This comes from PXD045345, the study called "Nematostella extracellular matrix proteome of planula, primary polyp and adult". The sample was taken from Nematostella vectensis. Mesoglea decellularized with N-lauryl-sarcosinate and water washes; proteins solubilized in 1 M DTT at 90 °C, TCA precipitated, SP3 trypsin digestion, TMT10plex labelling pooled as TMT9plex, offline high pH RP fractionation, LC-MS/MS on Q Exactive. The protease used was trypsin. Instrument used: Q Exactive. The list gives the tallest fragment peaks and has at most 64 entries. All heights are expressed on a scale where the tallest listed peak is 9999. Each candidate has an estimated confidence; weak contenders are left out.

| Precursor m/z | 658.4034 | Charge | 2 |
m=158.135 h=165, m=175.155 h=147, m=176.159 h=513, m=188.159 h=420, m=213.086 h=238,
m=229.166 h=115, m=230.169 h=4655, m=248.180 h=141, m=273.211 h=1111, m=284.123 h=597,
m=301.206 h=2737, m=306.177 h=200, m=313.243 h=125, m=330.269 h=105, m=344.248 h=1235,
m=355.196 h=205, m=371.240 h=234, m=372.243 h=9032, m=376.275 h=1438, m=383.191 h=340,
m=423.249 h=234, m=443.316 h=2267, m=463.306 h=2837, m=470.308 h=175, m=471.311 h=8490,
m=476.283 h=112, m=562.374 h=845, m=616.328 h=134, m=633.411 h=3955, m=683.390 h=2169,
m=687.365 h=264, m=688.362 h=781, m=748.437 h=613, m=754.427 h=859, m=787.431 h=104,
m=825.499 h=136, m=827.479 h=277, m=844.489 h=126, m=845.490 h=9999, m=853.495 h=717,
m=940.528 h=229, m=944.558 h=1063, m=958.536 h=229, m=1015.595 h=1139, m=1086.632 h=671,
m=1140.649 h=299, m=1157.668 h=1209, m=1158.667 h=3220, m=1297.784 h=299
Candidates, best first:
1) [TMT6plex]-AAVPDAVSK[TMT6plex], 99%
Chemical formula: C53[13C]8H104N12[15N]2O17; Precursor mass error: +0.7 ppm; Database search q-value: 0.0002; Taxon: Nematostella vectensis; Precursor neutral mass: 1314.792 Da
Annotated peaks: y1+ (376.275), y2+ (463.306), y3+ (562.374), y4+ (633.411), y5+ (748.437), y6+ (845.490), y6++ (423.249), y7+ (944.558), y8+ (1015.595), b1+ (301.206), b2+ (372.243), b3+ (471.311), b5+ (683.390), b6+ (754.427), b7+ (853.495), b8+ (940.528), y6-H2O+ (827.479), a1+ (273.211), a2+ (344.248), a3+ (443.316), a7+ (825.499), int(PD) (213.086), int(PDA) (284.123), int(AVPD) (383.191), whole tag (230.169)